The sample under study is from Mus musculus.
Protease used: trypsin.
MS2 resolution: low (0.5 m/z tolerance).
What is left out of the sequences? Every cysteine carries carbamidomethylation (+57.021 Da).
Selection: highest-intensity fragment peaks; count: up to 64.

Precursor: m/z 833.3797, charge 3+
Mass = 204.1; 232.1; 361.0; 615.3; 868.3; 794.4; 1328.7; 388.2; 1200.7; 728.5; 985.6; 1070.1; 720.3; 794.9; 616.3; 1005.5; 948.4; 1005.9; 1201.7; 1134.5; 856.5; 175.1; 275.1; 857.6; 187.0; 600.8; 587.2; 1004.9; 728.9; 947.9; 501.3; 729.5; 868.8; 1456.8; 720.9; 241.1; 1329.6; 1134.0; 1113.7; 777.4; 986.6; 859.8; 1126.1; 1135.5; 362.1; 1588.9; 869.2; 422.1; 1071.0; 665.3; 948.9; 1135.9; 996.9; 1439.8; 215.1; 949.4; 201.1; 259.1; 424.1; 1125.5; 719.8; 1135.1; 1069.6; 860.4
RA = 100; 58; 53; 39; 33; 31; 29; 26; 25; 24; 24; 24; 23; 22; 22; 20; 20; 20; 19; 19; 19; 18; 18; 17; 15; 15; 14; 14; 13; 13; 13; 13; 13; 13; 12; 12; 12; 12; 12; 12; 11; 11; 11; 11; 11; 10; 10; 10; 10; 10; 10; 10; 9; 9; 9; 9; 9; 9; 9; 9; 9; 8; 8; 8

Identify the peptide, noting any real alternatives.
CAEENCFMQQSQEKINLNVR (confidence 99%)

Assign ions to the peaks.
175.1 (y1); 204.1 (a2); 232.1 (b2); 361.0 (b3); 362.1 (b3 isotope); 388.2 (y3); 501.3 (y4); 587.2 (b5-NH3); 600.8 (y10++); 615.3 (y5); 728.5 (y6); 728.9 (y12++); 794.4 (y13++); 856.5 (y7); 868.3 (y14++); 948.4 (y15++); 985.6 (y8); 986.6 (y8 isotope); 1005.5 (y16++); 1069.6 (y17++); 1113.7 (y9); 1134.5 (y18++); 1200.7 (y10); 1201.7 (y10 isotope); 1328.7 (y11); 1329.6 (y11 isotope); 1456.8 (y12)

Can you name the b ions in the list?
b2 and b3.